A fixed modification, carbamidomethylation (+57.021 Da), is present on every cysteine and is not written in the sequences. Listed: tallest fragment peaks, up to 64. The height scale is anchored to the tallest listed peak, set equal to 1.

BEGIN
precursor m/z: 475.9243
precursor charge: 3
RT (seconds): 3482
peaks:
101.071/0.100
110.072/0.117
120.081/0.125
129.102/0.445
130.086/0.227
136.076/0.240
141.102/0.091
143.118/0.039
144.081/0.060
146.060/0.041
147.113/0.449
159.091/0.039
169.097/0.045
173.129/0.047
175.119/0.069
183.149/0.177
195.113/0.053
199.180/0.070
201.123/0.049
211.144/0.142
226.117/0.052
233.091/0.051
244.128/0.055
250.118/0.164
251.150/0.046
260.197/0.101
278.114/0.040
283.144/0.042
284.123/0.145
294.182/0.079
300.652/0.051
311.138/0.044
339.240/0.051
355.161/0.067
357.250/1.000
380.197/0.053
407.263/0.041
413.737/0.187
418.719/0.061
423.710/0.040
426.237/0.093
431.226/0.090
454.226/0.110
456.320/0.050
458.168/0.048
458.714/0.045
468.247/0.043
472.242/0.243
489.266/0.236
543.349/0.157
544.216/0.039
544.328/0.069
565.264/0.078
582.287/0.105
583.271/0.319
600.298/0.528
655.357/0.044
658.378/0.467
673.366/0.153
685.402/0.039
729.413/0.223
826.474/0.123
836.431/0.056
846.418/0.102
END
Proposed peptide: KDLDQPADSVPLK
Certainty: 99%
Also possible: n/a
Modifications: none
Chemical formula: C62H104N16O22
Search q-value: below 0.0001
Order not shown by the fragments: K1-D2, L3-D4
Marked peaks:
mz,ion
101.07,imm(Q)
129.10,y1-H2O
130.09,y1-NH3
141.10,internal PA-CO
147.11,y1
169.10,internal PA
183.15,internal PL-CO
211.14,internal PL
226.12,b2-H2O
244.13,b2
260.20,y2
284.12,internal PAD
300.65,b5++
339.24,y3-H2O
357.25,y3
413.74,y8++
454.23,b4-H2O
456.32,y4
472.24,b4
543.35,y5
582.29,b5-H2O
583.27,b5-NH3
600.30,b5
658.38,y6
729.41,y7
826.47,y8
Apparently also in the isolation window: NYEHLFK (2+, m/z 475.74): b2 278.11, y2 294.18, y3 407.26, b4 544.22, y4 544.33, y5 673.37, y6 836.43

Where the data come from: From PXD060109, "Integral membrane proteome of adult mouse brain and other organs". The analysed material came from Mus musculus. Experimental condition: genotype: wild type; material: kidney; extract: integral membrane fraction (carbonate-extracted); time: adult. The sample was digested using trypsin.